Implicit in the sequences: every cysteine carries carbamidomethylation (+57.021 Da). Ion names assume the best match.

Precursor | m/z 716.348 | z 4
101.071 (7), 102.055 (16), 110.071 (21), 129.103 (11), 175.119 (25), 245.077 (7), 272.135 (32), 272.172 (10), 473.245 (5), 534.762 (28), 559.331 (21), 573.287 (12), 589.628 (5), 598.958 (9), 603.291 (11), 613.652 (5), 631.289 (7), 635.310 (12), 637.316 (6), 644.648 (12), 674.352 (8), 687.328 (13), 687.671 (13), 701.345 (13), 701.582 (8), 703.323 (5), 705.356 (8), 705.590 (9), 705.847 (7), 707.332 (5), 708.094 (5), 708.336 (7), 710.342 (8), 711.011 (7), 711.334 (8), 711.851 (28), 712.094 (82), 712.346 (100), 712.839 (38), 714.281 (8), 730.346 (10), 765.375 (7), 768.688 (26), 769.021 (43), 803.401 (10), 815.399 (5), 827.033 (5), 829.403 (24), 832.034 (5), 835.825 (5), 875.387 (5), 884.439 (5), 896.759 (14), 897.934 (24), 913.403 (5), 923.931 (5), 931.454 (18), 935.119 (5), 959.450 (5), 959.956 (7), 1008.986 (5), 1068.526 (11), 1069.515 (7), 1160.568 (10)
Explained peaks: 175.119: y1 | 559.331: y4 | 674.352: y5 | 803.401: y6 | 931.454: y7 | 1068.526: y8 | 534.762: y8^2+ | 603.291: y9^2+ | 923.931: y14^2+ | 959.450: y15^2+ | 1008.986: y16^2+ | 1160.568: y19^2+ | 272.135: b2 | 473.245: b8^2+ | 573.287: b10^2+ | 637.316: b11^2+ | 701.345: b12^2+ | 765.375: b13^2+ | 829.403: b14^2+ | 897.934: b15^2+ | 598.958: b15^3+ | 644.648: b16^3+ | 687.328: b17^3+ | 730.346: b18^3+ | 768.688: b19^3+ | 896.759: b22^3+ | 711.851: prec-18^4+ | 712.094: prec-17^4+ | 245.077: int(ED) | 101.071: Q immonium | 102.055: E immonium | 110.071: H immonium | 712.346: prec-17^4+ isotope | 769.021: b19^3+ isotope | 959.956: y15^2+ isotope
Top hit: RDRDFGVVAEQQQQHHQEDQQKR, firm
Chemical formula: C117H184N44O41
Bond coverage: 16 of 22
Stretches of unproven order: R1-D2, R3-D4, F5-V7, Q20-K22

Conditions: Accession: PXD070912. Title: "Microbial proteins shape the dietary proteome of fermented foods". Recorded for this sample: material: tempeh; extract: SDS lysate, S-Trap tryptic peptides. The peptides result from digestion with trypsin. Instrument used: Orbitrap Exploris 480. Fragmentation used: HCD.